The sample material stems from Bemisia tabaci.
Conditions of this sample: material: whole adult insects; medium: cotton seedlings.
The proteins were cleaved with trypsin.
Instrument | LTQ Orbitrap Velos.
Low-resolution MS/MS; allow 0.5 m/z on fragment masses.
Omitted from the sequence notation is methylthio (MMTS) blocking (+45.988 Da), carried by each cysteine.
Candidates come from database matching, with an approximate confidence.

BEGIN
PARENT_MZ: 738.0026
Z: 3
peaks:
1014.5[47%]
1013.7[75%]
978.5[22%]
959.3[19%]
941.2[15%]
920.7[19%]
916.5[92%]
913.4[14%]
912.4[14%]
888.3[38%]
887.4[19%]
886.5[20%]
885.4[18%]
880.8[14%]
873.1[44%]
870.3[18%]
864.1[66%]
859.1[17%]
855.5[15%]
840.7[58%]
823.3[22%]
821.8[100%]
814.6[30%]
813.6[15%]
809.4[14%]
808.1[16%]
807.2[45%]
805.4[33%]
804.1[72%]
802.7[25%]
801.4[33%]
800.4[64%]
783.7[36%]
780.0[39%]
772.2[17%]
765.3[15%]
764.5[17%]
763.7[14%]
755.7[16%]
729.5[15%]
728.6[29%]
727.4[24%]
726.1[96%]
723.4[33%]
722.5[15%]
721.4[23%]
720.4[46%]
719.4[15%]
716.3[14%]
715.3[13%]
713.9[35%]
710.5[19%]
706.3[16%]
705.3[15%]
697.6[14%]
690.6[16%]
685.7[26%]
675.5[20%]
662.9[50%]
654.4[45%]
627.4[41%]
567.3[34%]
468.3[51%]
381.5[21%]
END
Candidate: KLCPQLDYFVAFSSVSCGR
Confidence: 90%
Modified residues: only the fixed ones
Formula: C97H150N24O27S4
Calculated mass: 2210.9985 Da
Precursor mass error: -5.7 ppm
Bond coverage: 6 of 18
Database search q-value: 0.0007
Ions assigned: 468.3 (y4) | 567.3 (y5) | 627.4 (b10^2) | 654.4 (y6) | 662.9 (b11^2) | 780.0 (b13^2) | 873.1 (b15^2) | 888.3 (y8) | 916.5 (b16^2) | 959.3 (y9)